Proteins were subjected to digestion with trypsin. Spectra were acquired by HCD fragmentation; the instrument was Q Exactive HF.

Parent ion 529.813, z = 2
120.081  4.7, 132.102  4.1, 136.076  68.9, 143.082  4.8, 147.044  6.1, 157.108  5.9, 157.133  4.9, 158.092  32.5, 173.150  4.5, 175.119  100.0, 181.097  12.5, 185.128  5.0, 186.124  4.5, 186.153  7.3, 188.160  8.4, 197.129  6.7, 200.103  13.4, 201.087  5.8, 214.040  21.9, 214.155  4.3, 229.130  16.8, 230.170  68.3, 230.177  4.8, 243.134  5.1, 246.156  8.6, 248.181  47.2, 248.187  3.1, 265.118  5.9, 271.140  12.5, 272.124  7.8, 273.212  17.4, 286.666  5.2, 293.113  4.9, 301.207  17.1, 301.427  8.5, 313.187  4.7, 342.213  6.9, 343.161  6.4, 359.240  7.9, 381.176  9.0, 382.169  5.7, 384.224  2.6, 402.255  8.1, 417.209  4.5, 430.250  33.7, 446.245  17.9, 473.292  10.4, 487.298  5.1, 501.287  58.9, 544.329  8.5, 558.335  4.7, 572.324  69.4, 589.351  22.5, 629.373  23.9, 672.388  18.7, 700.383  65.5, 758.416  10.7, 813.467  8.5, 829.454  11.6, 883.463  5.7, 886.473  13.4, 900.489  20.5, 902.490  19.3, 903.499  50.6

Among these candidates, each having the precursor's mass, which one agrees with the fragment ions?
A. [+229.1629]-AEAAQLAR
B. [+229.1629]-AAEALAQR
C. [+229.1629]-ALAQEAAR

A - [+229.1629]-AEAAQLAR. Matched fragment ions of the b and y series: 13 for A, 7 for B and 5 for C.

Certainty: 99%
Peak labels: 143.082 -> internal AA, 157.108 -> y1-H2O, 157.133 -> internal LA-CO, 158.092 -> y1-NH3, 175.119 -> y1, 185.128 -> internal LA, 200.103 -> internal AQ, 201.087 -> internal EA, 229.130 -> y2-NH3, 230.170 -> intact tag, 246.156 -> y2, 271.140 -> internal AAQ, 272.124 -> internal EAA, 273.212 -> a1, 301.207 -> b1, 313.187 -> internal AQL, 342.213 -> y3-NH3, 359.240 -> y3, 384.224 -> internal AAQL, 402.255 -> a2, 430.250 -> b2, 473.292 -> a3, 487.298 -> y4, 501.287 -> b3, 544.329 -> a4, 558.335 -> y5, 572.324 -> b4, 629.373 -> y6, 672.388 -> a5, 700.383 -> b5, 758.416 -> y7, 813.467 -> b6